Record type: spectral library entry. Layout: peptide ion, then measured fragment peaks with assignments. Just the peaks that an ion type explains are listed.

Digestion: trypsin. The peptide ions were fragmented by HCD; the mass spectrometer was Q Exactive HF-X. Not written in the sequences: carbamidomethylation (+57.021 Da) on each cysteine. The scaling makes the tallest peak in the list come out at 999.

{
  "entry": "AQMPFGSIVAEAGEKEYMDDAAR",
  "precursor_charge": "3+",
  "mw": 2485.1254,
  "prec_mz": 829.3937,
  "mz": [200.11, 1079.02, 1078.52, 183.08, 1144.54, 719.68, 956.95, 956.46, 331.15, 317.20, 1144.04, 719.35, 1029.99, 432.23, 217.14, 763.36, 1555.69, 1284.57, 1355.60, 678.30, 302.15, 389.19, 601.34, 502.27, 245.13, 970.40, 841.36, 104.05, 1070.01, 778.35, 136.08, 1655.76, 884.93, 928.44, 175.12, 1484.65, 1098.50, 172.11, 763.03, 1654.76, 927.94, 884.43, 547.25, 1069.51, 120.08, 376.17, 314.12],
  "i": [999, 660, 375, 237, 171, 164, 144, 111, 102, 96, 95, 94, 86, 80, 74, 71, 62, 61, 52, 49, 47, 47, 45, 45, 44, 42, 41, 39, 38, 37, 36, 36, 35, 35, 34, 33, 33, 30, 27, 27, 26, 23, 21, 21, 20, 19, 17],
  "annotation": ["b_2", "y_20^2 M+1", "y_20^2", "b_2-17", "y_21^2 M+1", "y_20^3 M+1", "y_18^2 M+1", "y_18^2", "b_3", "y_3", "y_21^2", "y_20^3", "y_19^2", "y_4", "int. PF-28", "y_21^3 M+1", "y_14", "y_11", "y_12", "y_6", "int. PFG", "int. PFGS", "int. PFGSIV", "int. PFGSI", "int. PF", "y_8", "y_7", "Imm-M", "y_20-17^2", "y_14^2", "Imm-Y", "y_15 M+1", "y_16^2 M+1", "y_17^2 M+1", "y_1", "y_13", "y_9", "a_2", "y_21^3", "y_15", "y_17^2", "y_16^2", "y_5", "y_20-18^2", "Imm-F", "int. MPF", "b_3-17"]
}
Assignment confidence: confident